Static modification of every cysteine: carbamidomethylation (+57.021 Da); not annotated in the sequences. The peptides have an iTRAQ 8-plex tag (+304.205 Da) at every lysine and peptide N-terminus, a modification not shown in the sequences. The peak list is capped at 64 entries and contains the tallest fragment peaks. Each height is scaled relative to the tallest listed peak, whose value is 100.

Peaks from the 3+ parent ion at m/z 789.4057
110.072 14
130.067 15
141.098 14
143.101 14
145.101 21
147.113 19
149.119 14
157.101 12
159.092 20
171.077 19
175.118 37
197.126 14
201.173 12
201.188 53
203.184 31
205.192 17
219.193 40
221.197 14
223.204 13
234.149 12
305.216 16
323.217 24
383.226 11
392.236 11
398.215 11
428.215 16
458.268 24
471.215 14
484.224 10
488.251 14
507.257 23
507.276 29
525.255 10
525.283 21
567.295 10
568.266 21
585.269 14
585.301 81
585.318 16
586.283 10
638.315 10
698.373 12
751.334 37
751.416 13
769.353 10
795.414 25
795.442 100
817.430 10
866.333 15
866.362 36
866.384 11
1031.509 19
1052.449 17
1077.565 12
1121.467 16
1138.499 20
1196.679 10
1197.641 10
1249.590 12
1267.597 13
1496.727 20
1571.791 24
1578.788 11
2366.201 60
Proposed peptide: SDEDDWSKPLPPSER (99%)
Calculated monoisotopic mass: 2365.2011 Da
Error: -2.5 ppm
Intensity explained: 42%
Bonds covered: 9 of 14
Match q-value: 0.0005
Measured neutral mass: 2365.195 Da
Stretches of unproven order: S1-D2, E3-D4, S7-K8, P12-E14
Identified fragments:
* 159.092 = imm W
* 175.118 = y1
* 305.216 = whole tag
* 398.215 = y7(2+)
* 471.215 = y4-NH3
* 488.251 = y4
* 507.276 = b2
* 567.295 = y5-H2O
* 568.266 = y5-NH3
* 585.301 = y5
* 698.373 = y6
* 751.334 = b4
* 795.442 = y7
* 866.362 = b5
* 1052.449 = b6
* 1121.467 = b7-H2O
* 1571.791 = b8
* 2366.201 = precursor

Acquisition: Sample: Felis catus. Experimental condition: time: 7 days post-infection. Proteins were subjected to digestion with trypsin. Acquisition instrument: TripleTOF 5600.